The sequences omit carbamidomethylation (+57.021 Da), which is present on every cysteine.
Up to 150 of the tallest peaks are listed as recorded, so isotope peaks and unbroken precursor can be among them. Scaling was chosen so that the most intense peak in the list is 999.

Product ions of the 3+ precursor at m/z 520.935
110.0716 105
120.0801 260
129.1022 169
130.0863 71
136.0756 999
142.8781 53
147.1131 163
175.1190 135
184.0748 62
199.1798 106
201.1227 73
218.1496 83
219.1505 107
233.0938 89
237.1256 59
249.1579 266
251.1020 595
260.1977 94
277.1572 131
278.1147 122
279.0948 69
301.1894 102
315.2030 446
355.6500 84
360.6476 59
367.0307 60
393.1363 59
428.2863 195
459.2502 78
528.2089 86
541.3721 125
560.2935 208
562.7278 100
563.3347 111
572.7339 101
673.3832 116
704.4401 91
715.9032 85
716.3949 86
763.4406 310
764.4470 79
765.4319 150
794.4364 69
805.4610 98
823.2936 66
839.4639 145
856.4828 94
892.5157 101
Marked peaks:
| m/z | ion |
|---|---|
| 147.1131 | y1 |
| 218.1496 | y2 |
| 315.2030 | y3 |
| 428.2863 | y4 |
| 541.3721 | y5 |
| 704.4401 | y6 |
| 892.5157 | y8 |
| 279.0948 | b2 |
| 393.1363 | b4 |
| 129.1022 | y1-18 |
| 130.0863 | y1-17 |
| 201.1227 | y2-17 |
| 251.1020 | a2 |
| 249.1579 | internal YL-28 |
| 277.1572 | internal YL |
| 278.1147 | internal YGG |
| 136.0756 | immonium Y |
Top candidate: DYGGYLSTYILPAK
Reliability: high
Runners-up: none found
Intensity explained: 53% | Bonds covered: 9 of 13 | Order not fixed by the main ion series: D1-Y2, Y5-L6, S7-T8

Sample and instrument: Species listed for the study: Homo sapiens and Mus musculus. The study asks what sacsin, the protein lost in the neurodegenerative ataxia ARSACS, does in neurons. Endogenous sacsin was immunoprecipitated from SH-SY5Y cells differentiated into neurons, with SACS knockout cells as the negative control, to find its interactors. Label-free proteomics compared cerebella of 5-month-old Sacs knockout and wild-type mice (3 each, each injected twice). Conditions of this sample: strain: C57BL/6; material: cerebellum; genotype: wild type; extract: whole tissue lysate (8 M urea); method: Orbitrap Exploris 480. The enzyme used for digestion was trypsin. Fragmentation mode: HCD.